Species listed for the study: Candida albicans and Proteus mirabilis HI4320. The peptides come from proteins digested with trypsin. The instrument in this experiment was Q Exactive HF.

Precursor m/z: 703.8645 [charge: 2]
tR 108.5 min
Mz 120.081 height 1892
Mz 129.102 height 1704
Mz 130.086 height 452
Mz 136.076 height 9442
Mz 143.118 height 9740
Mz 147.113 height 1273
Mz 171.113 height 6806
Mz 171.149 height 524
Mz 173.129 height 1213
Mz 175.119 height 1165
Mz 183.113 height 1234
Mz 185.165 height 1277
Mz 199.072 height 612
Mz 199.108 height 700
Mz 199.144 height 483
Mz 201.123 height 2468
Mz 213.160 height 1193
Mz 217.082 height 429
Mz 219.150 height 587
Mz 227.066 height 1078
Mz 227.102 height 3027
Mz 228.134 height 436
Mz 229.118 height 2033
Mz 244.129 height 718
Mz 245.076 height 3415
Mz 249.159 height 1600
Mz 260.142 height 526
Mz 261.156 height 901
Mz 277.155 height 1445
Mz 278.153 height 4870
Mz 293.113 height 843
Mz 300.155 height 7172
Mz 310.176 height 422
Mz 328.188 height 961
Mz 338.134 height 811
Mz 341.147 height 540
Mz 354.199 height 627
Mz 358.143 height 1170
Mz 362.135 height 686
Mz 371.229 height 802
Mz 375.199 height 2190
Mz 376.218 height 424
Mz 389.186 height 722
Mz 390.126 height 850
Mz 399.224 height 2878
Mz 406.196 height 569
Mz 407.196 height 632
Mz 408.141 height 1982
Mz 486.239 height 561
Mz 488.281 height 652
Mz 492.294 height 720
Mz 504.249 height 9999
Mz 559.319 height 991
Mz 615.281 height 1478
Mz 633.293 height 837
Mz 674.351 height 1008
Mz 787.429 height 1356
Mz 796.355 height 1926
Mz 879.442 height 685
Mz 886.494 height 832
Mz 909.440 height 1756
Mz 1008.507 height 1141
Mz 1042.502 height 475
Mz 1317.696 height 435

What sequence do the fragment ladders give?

Precursor (2+) at m/z 703.8645: neutral mass 1405.714 Da.

Take water plus a proton (19.018) as the start and read the y series from the C-terminus:
y1 147.113: +128.095 = K
y2 278.153: +131.040 = M
y3 407.196: +129.043 = E
y4 504.249: +97.053 = P
y5 633.293: +129.044 = E
y6 796.355: +163.062 = Y
y7 909.440: +113.085 = L/I
y8 1008.507: +99.067 = V
Difference between MH+ and the last y ion: 398.21 = residues left unassigned

b series read N-terminus first; origin at a proton (1.007):
b2 171.113: +170.106 = possibly A + V, or G + L/I (order not shown)
b3 300.155: +129.042 = E
b4 399.224: +99.069 = V

The steps fix (170.106 Da)EVVLYEPEMK, where a mass stands for residues that they leave open. Mass does not tell L from I, so L stands for either.

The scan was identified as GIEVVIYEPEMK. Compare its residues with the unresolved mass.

The gap of 170.106 is GI, calculated 170.106.
Peptide mass: 1405.716 Da (calculated).

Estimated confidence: 99%
Peak assignments: y1-H2O = 129.102, y1-NH3 = 130.086, imm(Y) = 136.076, a2 = 143.118, y1 = 147.113, b2 = 171.113, int VV-CO = 171.149, int VI-CO = 185.165, int EP-CO = 199.108, int VV = 199.144, int EV-CO = 201.123, int VI = 213.160, int EP = 227.102, int EV = 229.118, int IY-CO = 249.159, y2-H2O = 260.142, int IY = 277.155, y2 = 278.153, int YE = 293.113, b3 = 300.155, int EVV-H2O = 310.176, int EVV = 328.188, int PEM = 358.143, a4 = 371.229, y3-H2O = 389.186, b4 = 399.224, int IYE = 406.196, y3 = 407.196, y4-H2O = 486.239, y4 = 504.249, y5-H2O = 615.281, y5 = 633.293, y6 = 796.355, y7 = 909.440, y8 = 1008.507